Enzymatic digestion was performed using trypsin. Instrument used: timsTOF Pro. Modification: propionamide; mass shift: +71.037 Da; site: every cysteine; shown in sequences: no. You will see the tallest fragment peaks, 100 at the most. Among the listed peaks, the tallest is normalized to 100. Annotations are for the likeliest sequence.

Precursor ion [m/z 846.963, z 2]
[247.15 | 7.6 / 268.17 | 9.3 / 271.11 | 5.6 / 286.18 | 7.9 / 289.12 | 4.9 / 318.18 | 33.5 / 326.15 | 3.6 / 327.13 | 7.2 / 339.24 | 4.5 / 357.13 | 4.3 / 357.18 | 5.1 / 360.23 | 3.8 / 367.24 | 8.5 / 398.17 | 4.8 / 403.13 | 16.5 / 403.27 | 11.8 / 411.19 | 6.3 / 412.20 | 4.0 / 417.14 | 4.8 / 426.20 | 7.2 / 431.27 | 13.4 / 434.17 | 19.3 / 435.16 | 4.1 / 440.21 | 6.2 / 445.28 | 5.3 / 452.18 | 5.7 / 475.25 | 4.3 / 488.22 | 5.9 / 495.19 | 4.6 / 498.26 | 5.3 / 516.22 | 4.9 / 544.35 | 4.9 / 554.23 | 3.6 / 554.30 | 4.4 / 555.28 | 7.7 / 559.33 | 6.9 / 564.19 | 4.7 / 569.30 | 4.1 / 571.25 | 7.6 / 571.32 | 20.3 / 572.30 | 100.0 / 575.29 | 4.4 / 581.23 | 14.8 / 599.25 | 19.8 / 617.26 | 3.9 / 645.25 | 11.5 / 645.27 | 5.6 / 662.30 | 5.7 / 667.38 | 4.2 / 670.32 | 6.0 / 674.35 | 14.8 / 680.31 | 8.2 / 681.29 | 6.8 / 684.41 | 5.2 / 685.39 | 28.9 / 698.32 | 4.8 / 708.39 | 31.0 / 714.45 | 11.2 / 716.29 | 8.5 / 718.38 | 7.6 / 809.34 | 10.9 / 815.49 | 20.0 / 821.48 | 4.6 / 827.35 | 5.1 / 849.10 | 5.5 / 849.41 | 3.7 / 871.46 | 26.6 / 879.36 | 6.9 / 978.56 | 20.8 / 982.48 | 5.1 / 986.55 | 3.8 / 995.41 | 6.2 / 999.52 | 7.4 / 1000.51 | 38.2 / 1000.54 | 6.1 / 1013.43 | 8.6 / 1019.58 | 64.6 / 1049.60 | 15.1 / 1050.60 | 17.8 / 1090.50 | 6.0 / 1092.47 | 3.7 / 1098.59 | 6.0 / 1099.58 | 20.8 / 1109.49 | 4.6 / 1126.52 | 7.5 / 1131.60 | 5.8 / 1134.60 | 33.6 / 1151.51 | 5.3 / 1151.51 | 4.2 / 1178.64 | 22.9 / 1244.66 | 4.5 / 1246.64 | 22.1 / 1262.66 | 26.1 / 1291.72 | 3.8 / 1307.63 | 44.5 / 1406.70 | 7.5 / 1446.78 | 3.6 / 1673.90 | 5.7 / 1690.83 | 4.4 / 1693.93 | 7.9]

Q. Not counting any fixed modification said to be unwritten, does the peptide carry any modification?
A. No, nothing to report.

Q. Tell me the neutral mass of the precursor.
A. From (m/z − 1.00728) × 2 we get 1691.911 Da.

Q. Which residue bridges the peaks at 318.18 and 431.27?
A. Subtraction gives 113.09, which matches the residue mass of leucine or isoleucine (L/I) (113.08).

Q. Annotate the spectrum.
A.
- 1019.58: y9
- 1134.60: y10
- 318.18: b3
- 708.39: y6
- 1262.66: y11
- 1178.64: b11-NH3
- 674.35: b6
- 431.27: b4
- 403.27: a4
- 247.15: b2
- 559.33: b5
- 498.26: y4
- 357.18: internal IQD
- 821.48: y7
- 1244.66: y11-H2O
- 1446.78: y13

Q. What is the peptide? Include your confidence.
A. VFAIQDPTLPLTSYK
Certainty: confident

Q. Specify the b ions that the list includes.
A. b2, b3, b4, b5 and b6.